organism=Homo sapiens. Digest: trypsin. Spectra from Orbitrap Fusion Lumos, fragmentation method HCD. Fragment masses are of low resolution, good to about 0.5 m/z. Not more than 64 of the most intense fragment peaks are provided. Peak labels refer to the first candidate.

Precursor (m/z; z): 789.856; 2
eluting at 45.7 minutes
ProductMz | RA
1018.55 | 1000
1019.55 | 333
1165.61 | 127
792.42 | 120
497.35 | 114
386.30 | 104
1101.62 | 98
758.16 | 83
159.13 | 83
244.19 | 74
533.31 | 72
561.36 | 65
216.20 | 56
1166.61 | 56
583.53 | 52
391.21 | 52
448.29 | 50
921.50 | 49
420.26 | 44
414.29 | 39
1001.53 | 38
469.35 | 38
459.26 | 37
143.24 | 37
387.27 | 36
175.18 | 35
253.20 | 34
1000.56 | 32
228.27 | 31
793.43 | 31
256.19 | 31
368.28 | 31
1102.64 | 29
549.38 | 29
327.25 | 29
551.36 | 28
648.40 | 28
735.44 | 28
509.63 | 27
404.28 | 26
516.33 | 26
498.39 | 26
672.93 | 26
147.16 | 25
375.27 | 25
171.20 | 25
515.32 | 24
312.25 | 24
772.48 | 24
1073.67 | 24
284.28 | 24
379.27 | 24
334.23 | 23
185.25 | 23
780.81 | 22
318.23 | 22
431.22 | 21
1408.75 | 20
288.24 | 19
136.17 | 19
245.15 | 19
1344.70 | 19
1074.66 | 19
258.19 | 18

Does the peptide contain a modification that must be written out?
Yes, this peptide carries oxidation on M5.

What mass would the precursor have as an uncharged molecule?
With 1.00728 as the proton mass, (m/z − 1.00728) × 2 = 1577.697 Da.

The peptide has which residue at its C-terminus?
R = arginine.

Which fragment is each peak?
y1+ 175.18 | y3+ 420.26 | y4+ 549.38 | y5+ 648.40 | y6+ 735.44 | y7+ 792.42 | y8+ 921.50 | y9+ 1018.55 | y10+ 1165.61 | y10++ 583.53 | y12+ 1408.75 | b2+ 171.20 | b3+ 228.27 | b4+ 414.29 | b5+ 561.36 | y9-H2O+ 1000.56 | y9-NH3+ 1001.53 | a2+ 143.24 | a4+ 386.30 | a5+ 533.31 | imm. W 159.13 | y7+ iso1 793.43 | y9+ iso1 1019.55 | y10+ iso1 1166.61

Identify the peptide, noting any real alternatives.
GIGWM(+15.99)PEGSVEMNR
Match probability: 99%
Lower-ranked matches: none in contention

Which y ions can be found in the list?
y1, y3, y4, y5, y6, y7, y8, y9, y10 and y12.

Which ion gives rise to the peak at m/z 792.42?
The ion y7+ accounts for m/z 792.42: the last 7 residues (GSVEMNR), charge 1+.